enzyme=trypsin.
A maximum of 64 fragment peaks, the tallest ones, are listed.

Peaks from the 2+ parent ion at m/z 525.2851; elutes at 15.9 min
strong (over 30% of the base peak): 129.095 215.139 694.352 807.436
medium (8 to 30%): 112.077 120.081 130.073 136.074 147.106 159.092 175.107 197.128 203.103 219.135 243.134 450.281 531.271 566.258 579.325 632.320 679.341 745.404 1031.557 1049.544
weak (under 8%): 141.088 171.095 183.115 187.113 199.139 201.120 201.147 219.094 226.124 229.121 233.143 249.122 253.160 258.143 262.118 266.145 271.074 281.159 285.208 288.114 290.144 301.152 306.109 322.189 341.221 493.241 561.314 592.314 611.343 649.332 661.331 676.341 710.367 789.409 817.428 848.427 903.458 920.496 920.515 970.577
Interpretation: EIIDEFRK
Confidence: near certain
Chemical formula: C47H76N12O15
Calculated monoisotopic mass: 1048.5553 Da
Matched intensity: 47%
Backbone bonds with an ion: 6 of 7
Precursor neutral mass: 1048.556 Da
Fragment annotation: imm. F 120.081, a2 215.139, b2 243.134, y4-H2O 2+ 281.159, y3 450.281, y4-H2O 561.314, y4 579.325, y5-H2O 676.341, y5 694.352, y6 807.436, b7 903.458, y7 920.515